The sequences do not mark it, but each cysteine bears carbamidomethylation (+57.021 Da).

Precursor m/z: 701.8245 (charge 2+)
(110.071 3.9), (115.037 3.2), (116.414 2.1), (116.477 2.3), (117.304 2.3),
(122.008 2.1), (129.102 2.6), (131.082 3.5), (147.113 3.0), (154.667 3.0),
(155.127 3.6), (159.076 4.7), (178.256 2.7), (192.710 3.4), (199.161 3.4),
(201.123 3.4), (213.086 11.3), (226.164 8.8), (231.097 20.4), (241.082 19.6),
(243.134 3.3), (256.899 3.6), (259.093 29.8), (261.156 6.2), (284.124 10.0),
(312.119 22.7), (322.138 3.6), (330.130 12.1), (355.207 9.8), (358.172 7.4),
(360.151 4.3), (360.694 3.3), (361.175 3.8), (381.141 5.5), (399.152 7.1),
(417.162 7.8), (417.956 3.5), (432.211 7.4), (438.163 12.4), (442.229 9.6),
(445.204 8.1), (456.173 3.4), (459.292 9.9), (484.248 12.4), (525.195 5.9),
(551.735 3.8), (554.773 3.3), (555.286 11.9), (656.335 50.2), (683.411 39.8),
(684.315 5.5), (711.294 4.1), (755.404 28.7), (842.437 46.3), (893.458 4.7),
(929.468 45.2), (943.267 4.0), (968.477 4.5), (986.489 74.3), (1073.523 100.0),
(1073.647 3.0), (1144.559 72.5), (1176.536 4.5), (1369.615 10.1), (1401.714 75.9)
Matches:
* EEASGSSVTAEEAK[+8.0142] (confidence 99%)
PTMs: a heavy SILAC label on K14 | Precursor error: -0.5 ppm | Share of listed intensity explained: 66% | Backbone bonds with an ion: 12 of 13 | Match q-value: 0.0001 | Protein match: X-ray repair cross-complementing protein 5 (XRCC5, P13010) | Protein positions: 689-702 | Observed mass: 1401.634 Da | Order taken from the database: none
Ions assigned: y11 1073.523 | y10 986.489 | y12 1144.559 | y6 656.335 | y8 842.437 | y9 929.468 | b2 259.093 | y7 755.404 | b3-18 312.119 | a2 231.097 | b2-18 241.082 | y4 484.248 | b3 330.130 | y5 555.286 | y3 355.207 | y2 226.164 | b4 417.162 | b4-18 399.152 | int. AS 159.076 | y10-18 968.477 | y1 155.127 | int. AS-28 131.082 | int. VT 201.123 | b5-18 456.173

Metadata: Species of origin: Homo sapiens. Jurkat-PD-1-OST cells mixed with SILAC heavy (Lys8/Arg10) Raji cells plus SEE, lysed in n-dodecyl-β-maltoside, Strep-Tactin affinity purification, trypsin digestion; Orbitrap Fusion Lumos HCD data-dependent acquisition. Sample details: strain: Jurkat T cells with heavy-labelled Raji B cells; material: PD-1-OST affinity-purified complexes from cell lysate; extract: Strep-Tactin affinity purification. The proteins were cleaved with trypsin. Spectrometer: Orbitrap Fusion Lumos. Fragment peaks have been charge-reduced to 1+ wherever their charge could be determined.